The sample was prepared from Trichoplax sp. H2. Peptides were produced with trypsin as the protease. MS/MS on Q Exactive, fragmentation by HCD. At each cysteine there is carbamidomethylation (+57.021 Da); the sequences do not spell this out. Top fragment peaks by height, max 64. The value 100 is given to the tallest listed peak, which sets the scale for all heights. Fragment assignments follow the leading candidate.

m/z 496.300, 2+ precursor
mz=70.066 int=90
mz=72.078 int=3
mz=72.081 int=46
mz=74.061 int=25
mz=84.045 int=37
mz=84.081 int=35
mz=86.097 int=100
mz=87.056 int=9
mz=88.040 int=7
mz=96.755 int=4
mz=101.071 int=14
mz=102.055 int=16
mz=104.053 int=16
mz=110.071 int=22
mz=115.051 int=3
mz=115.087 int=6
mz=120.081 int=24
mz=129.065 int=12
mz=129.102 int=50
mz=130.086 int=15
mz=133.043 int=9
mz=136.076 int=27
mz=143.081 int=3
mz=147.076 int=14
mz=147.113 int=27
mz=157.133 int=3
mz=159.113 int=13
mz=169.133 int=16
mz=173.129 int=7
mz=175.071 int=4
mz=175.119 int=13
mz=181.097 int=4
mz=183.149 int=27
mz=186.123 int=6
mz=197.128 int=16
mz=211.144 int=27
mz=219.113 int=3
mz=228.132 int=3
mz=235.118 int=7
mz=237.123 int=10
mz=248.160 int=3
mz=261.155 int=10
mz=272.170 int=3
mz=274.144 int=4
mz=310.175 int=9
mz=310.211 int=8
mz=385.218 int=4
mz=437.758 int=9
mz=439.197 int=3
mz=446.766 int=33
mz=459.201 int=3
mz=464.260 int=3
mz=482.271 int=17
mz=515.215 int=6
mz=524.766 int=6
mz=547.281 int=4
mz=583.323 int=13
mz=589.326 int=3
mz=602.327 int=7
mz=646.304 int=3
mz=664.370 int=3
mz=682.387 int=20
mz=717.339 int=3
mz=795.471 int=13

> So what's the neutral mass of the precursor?
Take the m/z, subtract 1.00728, multiply what remains by 2, and you get 990.585 Da.

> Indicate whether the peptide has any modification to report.
No modifications to list.

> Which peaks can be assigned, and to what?
m/z 147.11: y1 +K
m/z 248.16: y2 +T
m/z 385.22: y3 +H
m/z 482.27: y4 +P
m/z 583.32: y5 +T
m/z 682.39: y6 +V
m/z 795.47: y7 +L
m/z 446.77: y8(2+) +P
m/z 197.13: b2 +VP
m/z 310.21: b3 +L
m/z 129.10: y1-H2O
m/z 130.09: y1-NH3
m/z 464.26: y4-H2O
m/z 664.37: y6-H2O
m/z 437.76: y8-H2O(2+)
m/z 169.13: a2
m/z 183.15: int. PL-CO
m/z 211.14: int. PL
m/z 235.12: int. PH
m/z 70.07: imm. P
m/z 72.08: imm. V
m/z 74.06: imm. T
m/z 84.08: imm. K-NH3
m/z 86.10: imm. L/I
m/z 110.07: imm. H

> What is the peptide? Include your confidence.
VPLVTPHTK
Posterior probability: 0.99